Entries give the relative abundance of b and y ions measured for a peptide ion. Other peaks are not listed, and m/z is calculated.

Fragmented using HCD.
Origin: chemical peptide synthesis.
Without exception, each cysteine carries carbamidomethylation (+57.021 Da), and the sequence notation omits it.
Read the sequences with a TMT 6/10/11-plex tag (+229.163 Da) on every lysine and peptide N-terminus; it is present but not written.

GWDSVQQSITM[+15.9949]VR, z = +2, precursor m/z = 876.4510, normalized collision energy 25
175.119[167] y(1);588.298[1000] b(3)
774.398[167] b(5);1164.604[500] y(10)

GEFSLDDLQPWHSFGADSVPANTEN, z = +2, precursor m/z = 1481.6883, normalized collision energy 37
133.061[10] y(1);262.103[30] y(2)
287.192[70] b(1);363.151[30] y(3)
416.234[300] b(2);477.194[80] y(4)
548.231[20] y(5);563.303[190] b(3)
645.284[640] y(6);650.335[250] b(4)
744.352[30] y(7);763.419[150] b(5)
827.907[130] b(12)(2+);871.423[160] b(13)(2+)
878.446[450] b(6);944.957[40] b(14)(2+)
973.468[80] b(15)(2+);993.473[1000] b(7)
1008.986[50] b(16)(2+);1066.500[250] b(17)(2+)
1106.557[320] b(8);1110.016[110] b(18)(2+)
1159.550[40] b(19)(2+);1234.615[690] b(9)
1331.668[30] b(10);1517.747[50] b(11)

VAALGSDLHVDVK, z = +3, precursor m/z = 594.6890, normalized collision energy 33
329.239[80] b(1);376.276[250] y(1)
400.276[50] b(2);413.753[500] y(5)(2+)
470.295[300] y(6)(2+);471.313[130] b(3)
475.344[430] y(2);527.808[10] y(7)(2+)
547.314[660] b(9)(2+);571.324[10] y(8)(2+)
584.397[120] b(4);590.371[1000] y(3)
596.848[170] b(10)(2+);599.835[20] y(9)(2+)
641.418[50] b(5);654.361[220] b(11)(2+)
656.377[20] y(10)(2+);689.440[740] y(4)
691.896[10] y(11)(2+);703.896[30] b(12)(2+)
727.414[50] y(12)(2+);728.450[40] b(6)
826.498[120] y(5);843.477[780] b(7)
956.561[500] b(8);1093.620[10] b(9)

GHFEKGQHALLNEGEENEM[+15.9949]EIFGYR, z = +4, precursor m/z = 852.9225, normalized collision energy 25
175.119[222] y(1);338.182[74] y(2)
395.204[667] y(3);460.591[148] b(8)(3+)
466.221[74] y(7)(2+);484.270[444] b(9)(3+)
521.965[556] b(10)(3+);530.742[37] y(8)(2+)
542.272[889] y(4);559.659[556] b(11)(3+)
587.763[148] y(9)(2+);597.674[407] b(12)(3+)
621.853[74] b(7)(2+);640.688[963] b(13)(3+)
652.285[74] y(10)(2+);655.356[296] y(5)
659.695[185] b(14)(3+);690.383[222] b(8)(2+)
702.709[852] b(15)(3+);725.901[185] b(9)(2+)
745.723[1000] b(16)(3+);782.443[296] b(10)(2+)
783.738[444] b(17)(3+);784.399[704] y(6)
826.752[741] b(18)(3+);838.985[259] b(11)(2+)
875.764[296] b(19)(3+);896.007[259] b(12)(2+)
918.778[629] b(20)(3+);931.434[444] y(7)
956.473[519] b(21)(3+);960.528[296] b(13)(2+)
989.039[111] b(14)(2+);1005.495[222] b(22)(3+)
1024.503[74] b(23)(3+);1053.560[333] b(15)(2+)
1060.477[222] y(8);1078.857[74] b(24)(3+)
1118.082[296] b(16)(2+);1174.520[370] y(9)
1175.103[111] b(17)(2+);1176.532[74] y(20)(2+)
1239.624[111] b(18)(2+);1303.562[222] y(10)
1489.626[185] y(12);1618.669[37] y(13)

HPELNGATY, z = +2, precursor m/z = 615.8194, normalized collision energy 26
182.081[110] y(1);283.129[360] y(2)
353.708[60] b(4)(2+);367.229[230] b(1)
410.729[160] b(5)(2+);439.240[1000] b(6)(2+)
474.759[500] b(7)(2+);525.282[260] b(8)(2+)
593.324[150] b(3);638.314[20] y(6)
706.409[180] b(4);820.451[170] b(5)
864.410[50] y(8);877.473[150] b(6)
948.510[630] b(7);1049.558[80] b(8)